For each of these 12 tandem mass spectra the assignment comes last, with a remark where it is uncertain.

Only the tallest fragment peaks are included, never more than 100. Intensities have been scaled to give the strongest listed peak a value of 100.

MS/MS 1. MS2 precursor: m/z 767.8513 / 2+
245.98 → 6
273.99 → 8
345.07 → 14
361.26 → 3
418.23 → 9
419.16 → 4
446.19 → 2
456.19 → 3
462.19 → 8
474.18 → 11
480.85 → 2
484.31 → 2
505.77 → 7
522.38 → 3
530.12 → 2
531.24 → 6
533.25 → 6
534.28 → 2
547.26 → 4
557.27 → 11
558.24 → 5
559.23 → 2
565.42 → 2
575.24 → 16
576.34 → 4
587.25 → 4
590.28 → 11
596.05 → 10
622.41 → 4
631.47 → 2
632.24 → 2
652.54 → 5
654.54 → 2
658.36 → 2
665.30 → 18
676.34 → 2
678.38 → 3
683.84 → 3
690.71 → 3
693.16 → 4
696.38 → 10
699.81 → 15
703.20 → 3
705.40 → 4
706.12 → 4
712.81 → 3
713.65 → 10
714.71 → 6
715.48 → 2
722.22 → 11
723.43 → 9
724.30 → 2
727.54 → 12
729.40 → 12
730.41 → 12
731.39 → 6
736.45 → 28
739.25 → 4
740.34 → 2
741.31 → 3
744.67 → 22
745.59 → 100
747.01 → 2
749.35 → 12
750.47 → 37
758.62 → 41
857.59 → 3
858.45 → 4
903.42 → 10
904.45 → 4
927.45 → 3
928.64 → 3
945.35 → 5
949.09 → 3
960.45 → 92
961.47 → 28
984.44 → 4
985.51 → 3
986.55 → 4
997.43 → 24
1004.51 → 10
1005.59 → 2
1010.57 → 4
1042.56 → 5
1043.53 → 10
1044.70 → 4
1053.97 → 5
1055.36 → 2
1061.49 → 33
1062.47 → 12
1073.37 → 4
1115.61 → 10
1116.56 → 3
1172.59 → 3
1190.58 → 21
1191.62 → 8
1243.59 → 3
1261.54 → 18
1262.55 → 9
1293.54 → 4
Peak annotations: y2 +E(+57.02)R (361.26), y3 +T (462.19), y4 +A (533.25), y5 +G (590.28), y6 +C(+57.02) (750.47), y8 +PL (960.45), y9 +T (1061.49), y9^2 (531.24), y10 +E (1190.58), y10^2 (596.05), y11 +A (1261.54), b2 +C(+57.02)L (273.99), b3 +A (345.07), b4 +E (474.18), b5 +T (575.24), b8 +PLC(+57.02) (945.35), b10 +GA (1073.37), y9-18 (1043.53), y10-18 (1172.59), y11-18 (1243.59), b4-18 (456.19), b5-18 (557.27), b8-18 (927.45), b9-18 (984.44), b10-18 (1055.36), a4 (446.19), a5 (547.26), parent-18^2 (758.62), y4+i (534.28), b5+i (576.34), y8+i (961.47), y9-18+i (1044.70), y9+i (1062.47), y10+i (1191.62), y11+i (1262.55)
Interpretation: C(+57.02)LAETPLC(+57.02)GATE(+57.02)R
Confidence in the match: 0.75
Other possibilities: none of these [0.25]

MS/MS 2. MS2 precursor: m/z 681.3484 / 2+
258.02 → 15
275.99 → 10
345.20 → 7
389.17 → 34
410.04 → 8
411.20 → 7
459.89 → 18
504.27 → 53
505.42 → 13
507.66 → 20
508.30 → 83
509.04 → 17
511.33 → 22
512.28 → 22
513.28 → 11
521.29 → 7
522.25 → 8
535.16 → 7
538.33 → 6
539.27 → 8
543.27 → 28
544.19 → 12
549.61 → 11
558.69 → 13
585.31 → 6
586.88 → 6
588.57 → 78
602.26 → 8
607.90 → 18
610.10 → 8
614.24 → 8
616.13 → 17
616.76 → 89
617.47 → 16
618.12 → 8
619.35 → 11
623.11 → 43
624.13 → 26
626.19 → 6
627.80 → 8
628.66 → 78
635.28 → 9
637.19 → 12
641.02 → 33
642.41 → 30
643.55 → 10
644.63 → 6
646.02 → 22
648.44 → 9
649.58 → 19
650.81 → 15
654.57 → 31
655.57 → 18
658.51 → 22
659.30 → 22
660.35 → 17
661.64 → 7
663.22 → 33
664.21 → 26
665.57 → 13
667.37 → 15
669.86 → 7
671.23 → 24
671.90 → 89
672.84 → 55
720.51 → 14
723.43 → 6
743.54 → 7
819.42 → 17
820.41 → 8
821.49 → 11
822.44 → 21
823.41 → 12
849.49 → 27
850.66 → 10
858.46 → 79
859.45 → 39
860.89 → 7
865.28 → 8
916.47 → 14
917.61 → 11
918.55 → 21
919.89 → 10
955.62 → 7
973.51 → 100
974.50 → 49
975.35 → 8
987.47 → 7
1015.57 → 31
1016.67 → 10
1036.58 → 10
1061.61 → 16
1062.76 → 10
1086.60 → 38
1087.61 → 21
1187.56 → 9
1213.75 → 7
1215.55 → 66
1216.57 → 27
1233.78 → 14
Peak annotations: y3 +LEK (389.17), y4 +D (504.27), y5 +D (619.35), y7 +VT (819.42), b4 (543.27), b5 +V (642.41), b6 +T (743.54), b7 +D (858.46), b8 +D (973.51), b9 +L (1086.60), b10 +E (1215.55), y5-17 (602.26), y8-18 (987.47), parent-18^2 (671.90), y4+i (505.42), b4+i (544.19), b5+i (643.55), y7+i (820.41), b7+i (859.45), b8+i (974.50), b9+i (1087.61), b10+i (1216.57)
Interpretation: SRLE(+57.02)VTDDLEK
Confidence in the match: 0.30
Other possibilities: (+57.02)-SRLEVTDDLEK [0.25]; none of these [0.45]
These differ only in where the modification sits.

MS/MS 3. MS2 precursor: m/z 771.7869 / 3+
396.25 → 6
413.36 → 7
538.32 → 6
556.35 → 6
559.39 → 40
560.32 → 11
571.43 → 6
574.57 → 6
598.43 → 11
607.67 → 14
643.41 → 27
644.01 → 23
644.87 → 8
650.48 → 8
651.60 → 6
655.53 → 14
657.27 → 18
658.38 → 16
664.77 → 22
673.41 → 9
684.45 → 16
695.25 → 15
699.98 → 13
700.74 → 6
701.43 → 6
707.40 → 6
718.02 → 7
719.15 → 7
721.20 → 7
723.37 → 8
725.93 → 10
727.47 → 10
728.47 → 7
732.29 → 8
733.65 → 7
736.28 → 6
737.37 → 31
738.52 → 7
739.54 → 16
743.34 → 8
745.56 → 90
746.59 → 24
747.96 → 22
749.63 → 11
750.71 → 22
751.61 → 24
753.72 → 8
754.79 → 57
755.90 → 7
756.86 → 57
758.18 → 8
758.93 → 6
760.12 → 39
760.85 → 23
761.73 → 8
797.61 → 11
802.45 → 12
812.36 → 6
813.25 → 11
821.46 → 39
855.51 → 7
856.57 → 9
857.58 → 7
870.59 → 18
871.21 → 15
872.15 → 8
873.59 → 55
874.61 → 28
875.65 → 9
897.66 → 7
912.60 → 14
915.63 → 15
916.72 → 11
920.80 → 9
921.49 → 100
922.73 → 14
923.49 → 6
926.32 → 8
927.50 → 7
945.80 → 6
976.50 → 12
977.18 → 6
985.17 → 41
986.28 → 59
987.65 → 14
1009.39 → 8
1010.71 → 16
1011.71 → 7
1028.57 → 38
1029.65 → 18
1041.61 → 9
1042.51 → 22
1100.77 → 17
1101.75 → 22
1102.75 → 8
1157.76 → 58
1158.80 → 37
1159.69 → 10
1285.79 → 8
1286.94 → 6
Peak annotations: y5 (559.39), y7 +SV (745.56), y8 +Q (873.59), y10 +NL (1100.77), y11 +G (1157.76), y12 +K (1285.79), y12^2 (643.41), y13^2 +I (699.98), y14^2 +L (756.86), y15^2 +E (821.46), y16^2 +V (870.59), y17^2 +T (921.49), y18^2 +K (985.17), y18^3 (657.27), y19^2 +I (1041.61), b6 (673.41), b7 +E (802.45), b8 +L (915.63), b9 +I (1028.57), b11^2 +KG (607.67), b12^2 +N (664.77), b13^2 +L (721.20), y7-18 (727.47), y8-18 (855.51), y8-17 (856.57), b5-18 (556.35), b9-18 (1010.71), b12-18^2 or b6-18 (655.53), y5+i (560.32), y7+i (746.59), y8+i (874.61), b8+i (916.72), b9+i (1029.65), y11+i (1158.80), y12+i (1286.94)
Interpretation: (+57.02)-SSIKTVELIKGNLQSVGLTLR
Confidence in the match: 0.60
Other possibilities: none of these [0.40]

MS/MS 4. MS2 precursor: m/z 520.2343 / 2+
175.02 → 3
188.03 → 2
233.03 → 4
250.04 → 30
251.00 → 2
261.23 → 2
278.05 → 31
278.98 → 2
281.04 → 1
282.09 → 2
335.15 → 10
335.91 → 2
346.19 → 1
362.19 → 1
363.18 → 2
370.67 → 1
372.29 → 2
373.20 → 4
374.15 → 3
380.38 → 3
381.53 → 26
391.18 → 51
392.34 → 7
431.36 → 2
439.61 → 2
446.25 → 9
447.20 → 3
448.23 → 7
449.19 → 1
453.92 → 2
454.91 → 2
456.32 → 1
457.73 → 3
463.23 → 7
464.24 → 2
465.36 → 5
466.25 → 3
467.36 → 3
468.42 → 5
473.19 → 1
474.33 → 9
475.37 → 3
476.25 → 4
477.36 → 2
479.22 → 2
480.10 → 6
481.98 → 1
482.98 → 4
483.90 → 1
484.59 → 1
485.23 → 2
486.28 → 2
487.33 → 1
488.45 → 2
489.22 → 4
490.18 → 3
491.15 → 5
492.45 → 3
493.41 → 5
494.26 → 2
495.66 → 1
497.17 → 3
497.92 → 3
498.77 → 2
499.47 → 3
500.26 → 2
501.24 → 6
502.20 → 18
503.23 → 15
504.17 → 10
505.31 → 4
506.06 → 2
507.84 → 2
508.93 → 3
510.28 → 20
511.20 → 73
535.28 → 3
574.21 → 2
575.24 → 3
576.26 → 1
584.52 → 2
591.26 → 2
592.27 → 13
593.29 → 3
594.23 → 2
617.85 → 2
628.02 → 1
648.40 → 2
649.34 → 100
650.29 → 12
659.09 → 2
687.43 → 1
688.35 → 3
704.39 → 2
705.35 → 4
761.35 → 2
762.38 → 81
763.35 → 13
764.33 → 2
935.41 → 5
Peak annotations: no assignments
Interpretation: none found

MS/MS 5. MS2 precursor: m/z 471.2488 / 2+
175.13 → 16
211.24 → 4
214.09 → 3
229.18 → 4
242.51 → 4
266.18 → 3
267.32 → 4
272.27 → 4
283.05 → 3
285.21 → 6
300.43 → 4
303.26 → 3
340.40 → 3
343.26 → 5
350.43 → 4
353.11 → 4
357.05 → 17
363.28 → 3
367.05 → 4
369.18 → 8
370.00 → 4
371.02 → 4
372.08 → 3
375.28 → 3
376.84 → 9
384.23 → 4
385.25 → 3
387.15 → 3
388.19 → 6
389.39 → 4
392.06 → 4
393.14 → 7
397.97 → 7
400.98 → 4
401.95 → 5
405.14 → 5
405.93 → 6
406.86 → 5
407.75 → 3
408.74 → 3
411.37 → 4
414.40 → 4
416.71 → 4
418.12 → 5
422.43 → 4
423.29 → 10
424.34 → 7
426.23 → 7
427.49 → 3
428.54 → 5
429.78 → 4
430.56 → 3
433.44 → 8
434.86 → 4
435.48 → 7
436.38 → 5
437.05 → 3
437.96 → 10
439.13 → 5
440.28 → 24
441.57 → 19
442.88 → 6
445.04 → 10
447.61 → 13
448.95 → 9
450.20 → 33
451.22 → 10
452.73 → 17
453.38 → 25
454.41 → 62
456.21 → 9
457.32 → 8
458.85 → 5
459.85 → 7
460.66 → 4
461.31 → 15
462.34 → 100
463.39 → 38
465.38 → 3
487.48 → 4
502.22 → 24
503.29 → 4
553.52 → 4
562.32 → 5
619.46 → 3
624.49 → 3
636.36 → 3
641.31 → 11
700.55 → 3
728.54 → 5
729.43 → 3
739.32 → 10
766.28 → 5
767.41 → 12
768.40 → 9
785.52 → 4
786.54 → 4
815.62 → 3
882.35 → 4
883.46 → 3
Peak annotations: y1 +R (175.13), y3 +PA (343.26), y4 +P (440.28), y6 +SN (641.31), b1 +(+57.02)-R (214.09), b3 +SS (388.19), b4 +N (502.22), b7 +PPA (767.41), y2-17 (229.18), y4-17 (423.29), parent-18^2 (462.34), b4+i (503.29)
Interpretation: (+57.02)-RSSNPPAR
Confidence in the match: 0.60
Other possibilities: none of these [0.40]

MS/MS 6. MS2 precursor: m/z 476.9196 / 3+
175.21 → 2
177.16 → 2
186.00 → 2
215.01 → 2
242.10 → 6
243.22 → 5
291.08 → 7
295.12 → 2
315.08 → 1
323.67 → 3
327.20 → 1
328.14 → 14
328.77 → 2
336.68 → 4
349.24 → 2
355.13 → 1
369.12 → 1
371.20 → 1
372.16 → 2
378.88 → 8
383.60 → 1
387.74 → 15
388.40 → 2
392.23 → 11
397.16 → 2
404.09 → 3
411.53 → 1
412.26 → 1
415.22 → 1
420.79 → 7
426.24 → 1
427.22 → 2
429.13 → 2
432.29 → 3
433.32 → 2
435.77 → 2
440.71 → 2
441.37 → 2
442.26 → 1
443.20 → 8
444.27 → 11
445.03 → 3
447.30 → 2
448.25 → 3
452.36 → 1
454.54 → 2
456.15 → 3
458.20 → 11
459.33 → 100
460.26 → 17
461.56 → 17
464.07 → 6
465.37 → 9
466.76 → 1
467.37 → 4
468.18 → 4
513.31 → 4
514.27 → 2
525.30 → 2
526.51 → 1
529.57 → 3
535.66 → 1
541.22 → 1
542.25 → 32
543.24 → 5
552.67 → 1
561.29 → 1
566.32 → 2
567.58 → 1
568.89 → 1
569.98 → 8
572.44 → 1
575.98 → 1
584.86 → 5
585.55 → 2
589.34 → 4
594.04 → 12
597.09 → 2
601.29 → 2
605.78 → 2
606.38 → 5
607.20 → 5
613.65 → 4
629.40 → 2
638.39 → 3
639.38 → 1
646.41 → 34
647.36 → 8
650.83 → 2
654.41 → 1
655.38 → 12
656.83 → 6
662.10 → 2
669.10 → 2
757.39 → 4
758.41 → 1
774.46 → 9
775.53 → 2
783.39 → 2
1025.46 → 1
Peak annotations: y6 (589.34), y7 +G (646.41), y7^2 (323.67), y8 +Q (774.46), y8^2 (387.74), y11^2 +AVL (529.57), y12^2 +E (594.04), b4 (443.20), b5 +V (542.25), b6 +L (655.38), b6^2 (328.14), b7 +Q (783.39), b7^2 (392.23), b8^2 +G (420.79), b10^2 +QG (513.31), b11^2 +L (569.98), y8-17 (757.39), b5-17 (525.30), b6-17 (638.39), y9^2 or y5-17 (444.27), b5+i (543.24), b6-17+i (639.38), y7+i (647.36), y8-17+i (758.41), y8+i (775.53)
Interpretation: (+57.02)-NAEAVLQGQGLSGK
Confidence in the match: 0.65
Other possibilities: none of these [0.35]

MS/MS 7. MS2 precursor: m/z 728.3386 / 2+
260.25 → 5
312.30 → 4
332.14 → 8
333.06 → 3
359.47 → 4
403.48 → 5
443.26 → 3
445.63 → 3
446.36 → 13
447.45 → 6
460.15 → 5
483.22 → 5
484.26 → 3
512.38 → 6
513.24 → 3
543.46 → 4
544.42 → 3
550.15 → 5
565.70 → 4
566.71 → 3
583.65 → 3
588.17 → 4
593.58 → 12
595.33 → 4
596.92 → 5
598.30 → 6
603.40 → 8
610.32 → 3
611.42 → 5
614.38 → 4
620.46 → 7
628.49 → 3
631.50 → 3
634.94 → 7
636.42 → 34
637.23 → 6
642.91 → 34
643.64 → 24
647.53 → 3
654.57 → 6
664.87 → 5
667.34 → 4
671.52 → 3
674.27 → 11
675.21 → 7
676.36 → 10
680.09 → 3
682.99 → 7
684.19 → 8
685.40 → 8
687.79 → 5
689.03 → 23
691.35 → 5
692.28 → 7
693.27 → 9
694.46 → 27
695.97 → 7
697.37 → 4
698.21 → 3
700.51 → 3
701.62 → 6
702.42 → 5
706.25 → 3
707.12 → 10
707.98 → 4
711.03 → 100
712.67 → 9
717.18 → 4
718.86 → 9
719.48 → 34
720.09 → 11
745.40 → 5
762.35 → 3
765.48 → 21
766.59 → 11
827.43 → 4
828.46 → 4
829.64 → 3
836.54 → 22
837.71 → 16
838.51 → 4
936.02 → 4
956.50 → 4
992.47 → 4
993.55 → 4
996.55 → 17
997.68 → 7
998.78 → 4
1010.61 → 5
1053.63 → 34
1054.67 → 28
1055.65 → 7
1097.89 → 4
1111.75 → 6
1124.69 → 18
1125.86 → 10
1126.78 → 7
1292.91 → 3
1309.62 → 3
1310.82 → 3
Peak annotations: y2 +LK (260.25), y4 +SV (446.36), y5 +F (593.58), y6 +T (694.46), y7 +A (765.48), y8 +A (836.54), y9 +C(+57.02) (996.55), y10 +G (1053.63), y11 +A (1124.69), y12^2 +C(+57.02) (642.91), b3 +GNC(+57.02) (332.14), b5 +AG (460.15), b7 +C(+57.02)A (691.35), b8 +A (762.35), b13 (1309.62), y6-18 (676.36), b5-17 (443.26), b7-17 (674.27), b10-18 (992.47), parent-18^2 (719.48), y7+i (766.59), y9+i (997.68), y10+i (1054.67), y11+i (1125.86), b13+i (1310.82)
Interpretation: GNC(+57.02)AGC(+57.02)AATFSVLK
Confidence in the match: 0.99
Calculated mass: 1454.6646 Da
Share of listed intensity explained: 39%

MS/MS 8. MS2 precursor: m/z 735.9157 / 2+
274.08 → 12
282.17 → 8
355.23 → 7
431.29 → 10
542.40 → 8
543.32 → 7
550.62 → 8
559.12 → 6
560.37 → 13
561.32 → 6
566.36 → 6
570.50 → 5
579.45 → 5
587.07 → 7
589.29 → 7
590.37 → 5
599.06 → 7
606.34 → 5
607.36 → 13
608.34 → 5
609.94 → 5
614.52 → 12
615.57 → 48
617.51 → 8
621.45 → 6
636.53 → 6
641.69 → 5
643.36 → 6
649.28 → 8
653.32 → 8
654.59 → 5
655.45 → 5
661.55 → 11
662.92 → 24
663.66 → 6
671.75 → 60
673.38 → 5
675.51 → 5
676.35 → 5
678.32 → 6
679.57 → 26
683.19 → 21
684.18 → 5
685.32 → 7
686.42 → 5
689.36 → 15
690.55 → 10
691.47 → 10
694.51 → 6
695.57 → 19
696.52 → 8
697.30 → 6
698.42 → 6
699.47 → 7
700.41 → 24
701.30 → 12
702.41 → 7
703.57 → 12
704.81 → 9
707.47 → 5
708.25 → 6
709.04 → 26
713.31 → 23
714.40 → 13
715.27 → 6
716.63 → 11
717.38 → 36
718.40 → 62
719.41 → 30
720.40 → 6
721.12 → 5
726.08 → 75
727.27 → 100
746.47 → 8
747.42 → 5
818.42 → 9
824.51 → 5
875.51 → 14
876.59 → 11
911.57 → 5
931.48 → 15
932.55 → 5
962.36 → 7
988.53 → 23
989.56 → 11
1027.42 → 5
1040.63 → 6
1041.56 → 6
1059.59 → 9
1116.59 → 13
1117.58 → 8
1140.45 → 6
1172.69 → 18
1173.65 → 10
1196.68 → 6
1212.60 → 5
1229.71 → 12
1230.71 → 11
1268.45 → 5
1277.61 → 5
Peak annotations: y3 +RQK (431.29), y4 +E (560.37), y5 +E (689.36), y6 +E(+57.02) (875.51), y7 +L (988.53), y8 +Q (1116.59), y9 +L (1229.71), y9^2 (615.57), y10^2 +K (679.57), b3 +LKL (355.23), b7 (911.57), b8 +E (1040.63), b9 +R (1196.68), b10^2 +Q (662.92), y4-18 (542.40), b5-17 (579.45), parent-18^2 (727.27), y4+i (561.32), y7+i (989.56), y8+i (1117.58), y9+i (1230.71)
Interpretation: LKLQLE(+57.02)EERQK
Confidence in the match: 0.40
Other possibilities: LKLQLEE(+57.02)ERQK [0.30]; none of these [0.30]
These differ only in where the modification sits.

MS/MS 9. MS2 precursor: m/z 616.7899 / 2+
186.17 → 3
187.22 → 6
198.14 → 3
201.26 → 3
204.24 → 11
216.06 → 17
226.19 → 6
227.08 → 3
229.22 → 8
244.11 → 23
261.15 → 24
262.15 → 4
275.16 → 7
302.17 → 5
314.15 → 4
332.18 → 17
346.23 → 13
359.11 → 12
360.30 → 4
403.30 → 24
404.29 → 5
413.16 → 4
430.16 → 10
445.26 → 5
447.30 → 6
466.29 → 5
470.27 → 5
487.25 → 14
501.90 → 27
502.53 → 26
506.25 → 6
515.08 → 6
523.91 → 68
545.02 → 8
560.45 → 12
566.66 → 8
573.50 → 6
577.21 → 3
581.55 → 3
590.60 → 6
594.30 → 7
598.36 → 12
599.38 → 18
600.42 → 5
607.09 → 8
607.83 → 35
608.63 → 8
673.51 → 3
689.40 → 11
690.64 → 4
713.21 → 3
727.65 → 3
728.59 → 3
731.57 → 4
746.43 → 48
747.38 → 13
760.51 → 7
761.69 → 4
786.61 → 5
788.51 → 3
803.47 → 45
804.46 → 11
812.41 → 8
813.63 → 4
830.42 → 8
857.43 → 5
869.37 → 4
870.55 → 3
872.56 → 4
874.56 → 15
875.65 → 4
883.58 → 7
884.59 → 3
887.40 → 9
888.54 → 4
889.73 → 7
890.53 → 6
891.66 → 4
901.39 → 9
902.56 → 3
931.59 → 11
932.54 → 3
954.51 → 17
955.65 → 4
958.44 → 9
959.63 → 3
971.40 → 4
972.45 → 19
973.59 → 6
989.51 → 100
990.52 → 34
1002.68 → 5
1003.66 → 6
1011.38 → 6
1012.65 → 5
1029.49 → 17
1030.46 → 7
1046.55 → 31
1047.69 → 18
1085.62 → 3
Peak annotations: y1 +K(+57.02) (204.24), y2 +G (261.15), y3 +A (332.18), y4 +A (403.30), y5 +V (502.53), y7 +ED (746.43), y8 +G (803.47), y9 +Q (931.59), y10 +D (1046.55), y10^2 (523.91), b3 +SVD (302.17), b4 +Q (430.16), b5 +G (487.25), b8 +EDV (830.42), b9 +A (901.39), b10 +A (972.45), b11 +G (1029.49), y1-18 (186.17), y6-18 (599.38), b4-17 (413.16), b5-17 (470.27), b6-18 (598.36), b7-18 (713.21), b8-18 (812.41), b10-18 (954.51), b11-18 (1011.38), parent-18^2 (607.83), y4+i (404.29), y7+i (747.38), y8+i (804.46), b9+i (902.56), y9+i (932.54), b10-18+i (955.65), b10+i (973.59), b11+i (1030.46), y10+i (1047.69)
Interpretation: SVDQGEDVAAGK(+57.02)
Confidence in the match: 0.50
Other possibilities: SVDQGE(+57.02)DVAAGK [0.10]; (+57.02)-SVDQGEDVAAGK [0.10]; none of these [0.30]
These differ only in where the modification sits.

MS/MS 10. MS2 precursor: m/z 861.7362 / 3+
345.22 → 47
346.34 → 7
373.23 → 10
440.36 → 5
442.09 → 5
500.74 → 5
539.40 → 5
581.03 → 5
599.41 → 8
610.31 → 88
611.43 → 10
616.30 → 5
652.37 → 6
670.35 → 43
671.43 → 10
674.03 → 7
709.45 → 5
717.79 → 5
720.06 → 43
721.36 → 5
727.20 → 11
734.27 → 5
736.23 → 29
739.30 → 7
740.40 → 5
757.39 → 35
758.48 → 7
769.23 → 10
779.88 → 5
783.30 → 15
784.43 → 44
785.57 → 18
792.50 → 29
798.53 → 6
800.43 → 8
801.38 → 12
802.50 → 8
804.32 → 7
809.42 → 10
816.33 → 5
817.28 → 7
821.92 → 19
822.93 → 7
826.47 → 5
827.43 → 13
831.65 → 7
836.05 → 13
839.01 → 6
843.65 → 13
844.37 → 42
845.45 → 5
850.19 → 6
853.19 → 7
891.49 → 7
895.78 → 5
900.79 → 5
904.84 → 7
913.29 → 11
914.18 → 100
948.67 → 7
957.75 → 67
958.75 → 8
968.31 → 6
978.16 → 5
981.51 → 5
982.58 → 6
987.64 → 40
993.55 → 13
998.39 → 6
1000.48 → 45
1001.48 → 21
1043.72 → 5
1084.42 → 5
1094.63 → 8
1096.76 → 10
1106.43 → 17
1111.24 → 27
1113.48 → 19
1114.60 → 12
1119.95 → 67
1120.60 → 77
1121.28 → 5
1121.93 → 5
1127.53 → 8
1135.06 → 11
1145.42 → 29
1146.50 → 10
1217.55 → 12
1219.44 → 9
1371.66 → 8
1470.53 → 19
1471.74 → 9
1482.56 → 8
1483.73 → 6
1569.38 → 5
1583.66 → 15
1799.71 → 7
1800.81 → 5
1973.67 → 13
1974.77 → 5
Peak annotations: y3 +PTK (345.22), y6 +PPA (610.31), y7 +C(+71.04) (784.43), y8 +E (913.29), y9 +S (1000.48), y9^2 (500.74), y10 +L (1113.48), y13^2 +PEV (720.06), y15^2 +GM(+15.99) (821.92), y17^2 +PS (914.18), y18^2 +S (957.75), y21^2 +PEA (1106.43), b4 (373.23), b6 +PE (599.41), b7 +A (670.35), b8 +S (757.39), b11 +PSG (998.39), b12 +M(+15.99) (1145.42), b14 +PE (1371.66), b15 +V (1470.53), b15^2 (736.23), b16 +L (1583.66), b16^2 (792.50), b17^2 +S (836.05), b18 +E (1799.71), b19 +C(+71.04) (1973.67), b19^2 (987.64), b21^2 +PP (1084.42), b22^2 +A (1119.95), b24^2 +PT (1219.44), y9-18 (982.58), b7-18 (652.37), b8-18 (739.30), b12-18 (1127.53), b16-18^2 (783.30), b18-18^2 (891.49), b22-18^2 (1111.24), y6+i (611.43), b8+i (758.48), y7+i (785.57), y9+i (1001.48), y10+i (1114.60), b12+i (1146.50), b18+i (1800.81), b19+i (1974.77)
Interpretation: DLSGPEASPSGM(+15.99)PEVLSEC(+71.04)PPAPTK
Confidence in the match: 0.90
Calculated mass: 2582.1880 Da
Share of listed intensity explained: 68%

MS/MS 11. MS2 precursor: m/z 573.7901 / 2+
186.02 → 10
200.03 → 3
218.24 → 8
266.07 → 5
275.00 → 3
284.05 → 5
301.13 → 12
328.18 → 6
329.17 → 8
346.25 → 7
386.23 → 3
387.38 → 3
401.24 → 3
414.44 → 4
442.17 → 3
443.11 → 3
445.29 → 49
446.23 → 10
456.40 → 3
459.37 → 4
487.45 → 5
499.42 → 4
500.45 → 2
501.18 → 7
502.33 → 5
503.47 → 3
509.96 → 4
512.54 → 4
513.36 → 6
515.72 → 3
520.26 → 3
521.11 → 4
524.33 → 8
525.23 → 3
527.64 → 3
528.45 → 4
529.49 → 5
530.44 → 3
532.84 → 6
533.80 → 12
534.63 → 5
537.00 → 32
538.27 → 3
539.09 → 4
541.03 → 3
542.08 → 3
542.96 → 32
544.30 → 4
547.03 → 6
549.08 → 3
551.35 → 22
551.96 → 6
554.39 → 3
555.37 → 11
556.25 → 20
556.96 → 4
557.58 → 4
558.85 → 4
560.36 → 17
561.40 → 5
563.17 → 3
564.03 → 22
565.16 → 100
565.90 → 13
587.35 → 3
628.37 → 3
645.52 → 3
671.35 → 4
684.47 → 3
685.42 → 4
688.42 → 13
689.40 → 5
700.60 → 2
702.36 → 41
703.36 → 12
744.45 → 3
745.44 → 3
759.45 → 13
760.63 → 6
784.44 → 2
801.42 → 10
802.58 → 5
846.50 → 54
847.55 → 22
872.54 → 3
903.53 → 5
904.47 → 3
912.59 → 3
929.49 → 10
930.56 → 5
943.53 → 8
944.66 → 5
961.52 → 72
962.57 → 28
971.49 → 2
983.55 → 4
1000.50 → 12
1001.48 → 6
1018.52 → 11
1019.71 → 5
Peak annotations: y2 +AK (218.24), y3 +Q (346.25), y4 +V (445.29), y5 +D (560.36), y6 +Q (688.42), y7 +A (759.45), y8 +S (846.50), y9 +D (961.52), b2 +(+57.02)-KD (301.13), b5 +SAQ (587.35), b6 +D (702.36), b7 +V (801.42), b8 +Q (929.49), b9 +A (1000.50), y6-17 (671.35), y9-18 (943.53), b4-17 (442.17), b6-17 (685.42), b7-17 (784.44), b9-17 (983.55), parent-18^2 (565.16), y4+i (446.23), y5+i (561.40), y6+i (689.40), b6+i (703.36), y7+i (760.63), b7+i (802.58), y8+i (847.55), b8+i (930.56), y9-18+i (944.66), y9+i (962.57), b9+i (1001.48)
Interpretation: (+57.02)-KDSAQDVQAK
Confidence in the match: 0.65
Other possibilities: K(+57.02)DSAQDVQAK [0.10]; none of these [0.25]
These differ only in where the modification sits.

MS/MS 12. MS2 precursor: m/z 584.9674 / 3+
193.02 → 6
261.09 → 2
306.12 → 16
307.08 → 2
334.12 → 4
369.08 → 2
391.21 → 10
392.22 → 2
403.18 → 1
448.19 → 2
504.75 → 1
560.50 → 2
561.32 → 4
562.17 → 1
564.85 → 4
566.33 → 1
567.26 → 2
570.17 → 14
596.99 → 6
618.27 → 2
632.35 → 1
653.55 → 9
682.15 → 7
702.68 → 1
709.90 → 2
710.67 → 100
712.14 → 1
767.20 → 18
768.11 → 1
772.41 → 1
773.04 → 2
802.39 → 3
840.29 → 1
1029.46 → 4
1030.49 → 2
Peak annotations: y3 +PFK (391.21), y9^2 (596.99), y10^2 +I (653.55), y11^2 +N (710.67), y12^2 +L (767.20), b2 +(+57.02)-YL (334.12), b3 +N (448.19), b10^2 (682.15), a1 (193.02), a2 (306.12), y3+i (392.22)
Interpretation: (+57.02)-YLNIALWC(+57.02)RDPFK
Confidence in the match: 0.85
Other possibilities: none of these [0.15]
Calculated mass: 1751.8817 Da
Share of listed intensity explained: 75%

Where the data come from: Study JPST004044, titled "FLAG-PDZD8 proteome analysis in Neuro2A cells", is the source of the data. Sample from Mus musculus. The study identifies proteins that associate with PDZD8 in mouse neuroblastoma Neuro2A cells. FLAG-PDZD8 complexes were immunopurified from cells stably expressing FLAG-PDZD8 or a control vector, and peptides found in the control were subtracted to define PDZD8 interactors. Digestion of the proteins employed trypsin. Source instrument: LTQ Orbitrap. Fragments were measured at unit resolution, so match them within 0.5 m/z.